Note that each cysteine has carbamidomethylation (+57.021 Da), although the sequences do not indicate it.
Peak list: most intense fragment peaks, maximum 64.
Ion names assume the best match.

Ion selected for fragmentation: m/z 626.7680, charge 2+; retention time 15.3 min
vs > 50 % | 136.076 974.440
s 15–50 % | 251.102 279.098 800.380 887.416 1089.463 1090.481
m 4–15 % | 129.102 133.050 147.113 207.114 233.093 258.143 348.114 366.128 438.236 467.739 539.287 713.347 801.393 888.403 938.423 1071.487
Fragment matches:
ion	m/z
y1-H2O	129.102
imm(Y)	136.076
y1	147.113
a2	251.102
y2-NH3	258.143
b2	279.098
b3-H2O	348.114
b3	366.128
y3	438.236
y4	539.287
y6	713.347
y7	800.380
y8	887.416
y9	974.440
y10	1089.463
Rank 1: YDSSSSSTYQK
Confidence: confident
Next best: none close
Modifications: none | Formula: C52H77N13O23 | Error: -3.3 ppm | Intensity explained: 82% | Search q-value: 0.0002 | From protein: saccharopepsin (AO090003000693, Q2UKS5) | Protein positions: 126-136 | Precursor neutral mass: 1251.521 Da | Residues the ladder does not order: Y9-Q10

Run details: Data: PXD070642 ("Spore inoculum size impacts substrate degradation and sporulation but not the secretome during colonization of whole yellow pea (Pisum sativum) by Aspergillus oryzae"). The study's record names Lathyrus oleraceus and Aspergillus oryzae RIB40. Sample conditions: material: aqueous extract of colonized pea; time: 7 days; medium: whole yellow pea (solid-state fermentation). Protein digestion was performed with trypsin. Acquisition instrument: Orbitrap Exploris 480.